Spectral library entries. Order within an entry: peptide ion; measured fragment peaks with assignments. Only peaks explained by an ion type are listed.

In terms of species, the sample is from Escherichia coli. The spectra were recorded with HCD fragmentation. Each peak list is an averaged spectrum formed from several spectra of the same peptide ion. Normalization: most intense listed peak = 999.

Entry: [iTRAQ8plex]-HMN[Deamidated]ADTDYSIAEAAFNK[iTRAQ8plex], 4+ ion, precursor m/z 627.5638
110.073  999 immonium H
451.319  837 y1
136.077  789 immonium Y
661.790  761 b9-H2O++
545.746  559 b7++
305.213  342 cleaved tag
670.795  340 b9++
565.361  299 y2
102.056  294 immonium E
442.274  260 b1
712.435  227 y3
104.054  128 immonium M
573.319  112 b2
1090.486  111 b7
718.331  103 b10-H2O++
623.318  100 parent-NH3++++
783.477  99 y4
419.253  89 y5-NH3++
Confidence in the match: almost certain, 99%

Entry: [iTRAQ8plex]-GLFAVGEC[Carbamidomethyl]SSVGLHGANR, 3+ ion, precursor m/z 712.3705
110.073  999 immonium H
305.212  460 cleaved tag
175.120  356 y1
693.425  256 b4
724.390  205 y7
102.056  185 immonium E
417.224  181 y4
133.044  172 immonium C(cam)
622.390  169 b3
475.321  146 b2
362.235  128 b1
910.496  115 y9
277.646  101 y5++
978.549  97 b7
554.284  95 y5
792.494  92 b5
Confidence in the match: almost certain, 99%